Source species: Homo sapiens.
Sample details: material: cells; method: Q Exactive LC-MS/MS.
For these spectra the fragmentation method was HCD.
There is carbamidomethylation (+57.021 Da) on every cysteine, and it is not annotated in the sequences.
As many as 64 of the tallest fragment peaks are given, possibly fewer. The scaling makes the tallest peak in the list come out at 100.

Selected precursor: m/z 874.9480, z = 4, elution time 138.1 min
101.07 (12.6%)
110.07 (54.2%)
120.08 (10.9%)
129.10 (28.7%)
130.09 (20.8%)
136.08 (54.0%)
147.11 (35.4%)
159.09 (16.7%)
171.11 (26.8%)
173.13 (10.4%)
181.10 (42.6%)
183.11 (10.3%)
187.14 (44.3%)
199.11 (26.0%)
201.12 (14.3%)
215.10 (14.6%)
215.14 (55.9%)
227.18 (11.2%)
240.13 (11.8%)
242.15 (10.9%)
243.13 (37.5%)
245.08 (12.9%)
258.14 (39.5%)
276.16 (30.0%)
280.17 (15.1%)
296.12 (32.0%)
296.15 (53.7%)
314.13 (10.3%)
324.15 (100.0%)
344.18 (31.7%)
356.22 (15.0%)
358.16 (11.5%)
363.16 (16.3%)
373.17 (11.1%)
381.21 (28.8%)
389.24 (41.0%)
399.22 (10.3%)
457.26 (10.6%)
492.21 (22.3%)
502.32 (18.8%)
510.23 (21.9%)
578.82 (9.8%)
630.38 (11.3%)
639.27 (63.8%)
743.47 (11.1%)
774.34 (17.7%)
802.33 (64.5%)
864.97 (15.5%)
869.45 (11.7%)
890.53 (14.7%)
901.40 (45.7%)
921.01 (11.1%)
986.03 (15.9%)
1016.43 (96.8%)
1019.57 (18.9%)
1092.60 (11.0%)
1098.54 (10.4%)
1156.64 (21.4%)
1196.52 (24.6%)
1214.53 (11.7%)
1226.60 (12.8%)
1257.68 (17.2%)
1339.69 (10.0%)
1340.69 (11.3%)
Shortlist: {"HWWEYVDPTVTLELLDELTHEFLQILEK": 0.99}
Modifications: none; Elemental formula: C165H242N36O48; Backbone bonds with an ion: 19 of 27; Protein match: Cyclin-T2 (CCNT2, O60583); Position in protein: 219-246; Species: Homo sapiens; Measured neutral mass: 3495.763 Da
Peak labels:
101.07,imm. Q
110.07,imm. H
120.08,imm. F
129.10,y1-H2O
130.09,y1-NH3
136.08,imm. Y
147.11,y1
159.09,imm. W
171.11,PT-CO internal
173.13,TV-CO internal
181.10,PT-H2O internal
183.11,TV-H2O internal
187.14,TL-CO internal
199.11,PT internal
201.12,TV internal
215.10,VD internal
215.14,TL internal
227.18,LL internal
242.15,LQ internal
243.13,LE internal
245.08,DE internal
258.14,y2-H2O
276.16,y2
296.12,DPT-H2O internal
296.15,a2
314.13,DPT internal
324.15,b2
344.18,TLE internal
356.22,LEL internal
358.16,LDE internal
373.17,WW internal
389.24,y3
399.22,PTVT internal
457.26,TLEL internal
492.21,b3-H2O
502.32,y4
510.23,b3
578.82,y9^2+
630.38,y5
639.27,b4
743.47,y6
774.34,a5
802.33,b5
890.53,y7
901.40,b6
921.01,y15^2+
1016.43,b7
1019.57,y8
1092.60,y18^2+
1156.64,y9
1196.52,b9-H2O
1214.53,b9
1257.68,y10